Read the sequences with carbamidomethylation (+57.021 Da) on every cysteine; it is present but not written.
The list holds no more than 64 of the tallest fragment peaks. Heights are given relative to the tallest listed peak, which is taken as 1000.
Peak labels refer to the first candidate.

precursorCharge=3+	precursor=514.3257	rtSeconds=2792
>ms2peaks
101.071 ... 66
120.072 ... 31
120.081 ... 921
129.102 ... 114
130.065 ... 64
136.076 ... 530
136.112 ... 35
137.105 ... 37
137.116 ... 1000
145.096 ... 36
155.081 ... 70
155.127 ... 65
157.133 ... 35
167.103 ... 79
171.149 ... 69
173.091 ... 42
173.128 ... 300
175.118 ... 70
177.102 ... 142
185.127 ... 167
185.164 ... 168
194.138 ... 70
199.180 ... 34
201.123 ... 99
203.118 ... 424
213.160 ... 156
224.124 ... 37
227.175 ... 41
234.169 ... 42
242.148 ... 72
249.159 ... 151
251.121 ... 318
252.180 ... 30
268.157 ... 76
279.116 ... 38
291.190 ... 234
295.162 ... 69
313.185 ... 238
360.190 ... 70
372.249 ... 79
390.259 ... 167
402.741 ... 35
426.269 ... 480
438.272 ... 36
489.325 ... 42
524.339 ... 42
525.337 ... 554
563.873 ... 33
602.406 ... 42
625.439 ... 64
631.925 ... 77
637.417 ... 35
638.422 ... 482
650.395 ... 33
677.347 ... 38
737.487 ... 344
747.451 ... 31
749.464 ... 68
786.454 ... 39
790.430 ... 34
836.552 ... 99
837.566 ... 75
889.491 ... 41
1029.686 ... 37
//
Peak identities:
y1 +R[+10.0083] 185.13
y2 +G 242.15
y3 +A 313.19
y4 +L 426.27
y5 +V 525.34
y6 +L 638.42
y7 +V 737.49
y8 +V 836.55
y10 +GK[+8.0142] 1029.69
y11²⁺ +P 563.87
y12²⁺ +K[+8.0142] 631.93
b2 +FM 279.12
b7²⁺ 402.74
a2 251.12
int PG 155.08
int VL-CO 185.16
int GK[+8.0142] 194.14
int VL 213.16
int K[+8.0142]P 234.17
int MK[+8.0142] 268.16
int K[+8.0142]PG 291.19
int PGK[+8.0142]V 390.26
int PGK[+8.0142]VV 489.33
int PGK[+8.0142]VVL 602.41
imm. F 120.08
Best match: FMK[+8.0142]PGK[+8.0142]VVLVLAGR[+10.0083] - near certain
Modifications: a heavy SILAC label on K3, a heavy SILAC label on K6 and a heavy SILAC label on R14; Molecular formula: C53[13C]18H123N11[15N]8O15S; Theoretical neutral mass: 1539.9533 Da; Backbone bonds with an ion: 11 of 13; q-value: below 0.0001; Source protein: Large ribosomal subunit protein eL27 (RPL27, P61353); Organism: Homo sapiens; Neutral mass: 1539.955 Da

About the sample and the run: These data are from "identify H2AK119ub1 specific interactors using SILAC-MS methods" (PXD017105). The material is from Homo sapiens. The study seeks nuclear proteins that bind specifically to nucleosomes carrying H2A lysine 119 monoubiquitination. Immobilised unmodified H2A or H2AK119ub1 mononucleosomes were incubated with SILAC light or heavy 293T nuclear extracts, and the pull-downs were combined and analysed in forward and label-swapped reverse experiments, each in duplicate. Recorded for this sample: strain: HEK293T; material: nuclear extract pull-down; extract: mononucleosome pull-down, in-gel digest; bait: H2AK119ub1 mononucleosome and unmodified H2A mononucleosome mixed. Peptides were generated by digestion with trypsin. Setup: Q Exactive, HCD.